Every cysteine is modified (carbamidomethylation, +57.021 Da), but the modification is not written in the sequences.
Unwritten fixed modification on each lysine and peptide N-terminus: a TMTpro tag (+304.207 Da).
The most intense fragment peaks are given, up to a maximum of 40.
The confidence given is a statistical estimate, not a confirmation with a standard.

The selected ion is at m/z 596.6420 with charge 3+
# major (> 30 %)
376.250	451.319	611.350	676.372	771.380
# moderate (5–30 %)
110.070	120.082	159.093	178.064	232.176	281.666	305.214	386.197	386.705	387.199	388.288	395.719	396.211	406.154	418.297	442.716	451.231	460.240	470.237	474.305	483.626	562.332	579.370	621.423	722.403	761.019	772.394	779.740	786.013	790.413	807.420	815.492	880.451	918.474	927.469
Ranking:
* AWNNQVCCK [almost certain, 99%]
Modified residues: only the fixed ones
Theoretical neutral mass: 1786.9104 Da
Precursor error: -3.5 ppm
Bond coverage: 8 of 8
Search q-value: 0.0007
Protein: Host cell factor 1 (HCFC1, P51610)
Residues: 346-354
Organism: Homo sapiens
Neutral mass: 1786.904 Da
Matched peaks: 159.09 imm. W | 305.21 intact tag | 376.25 b(1) | 386.20 y(3)++ | 451.32 y(1) | 562.33 b(2) | 611.35 y(2) | 676.37 b(3) | 771.38 y(3) | 790.41 b(4) | 918.47 b(5)

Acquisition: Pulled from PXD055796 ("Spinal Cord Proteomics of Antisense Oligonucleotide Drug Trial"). Species of origin: Homo sapiens. Sample details: run type: fraction series; material: spinal cord tissue; extract: high-pH reversed-phase peptide fraction; fraction: 06. Proteins were cut into peptides with trypsin. Instrument: Orbitrap Astral; fragmentation: HCD.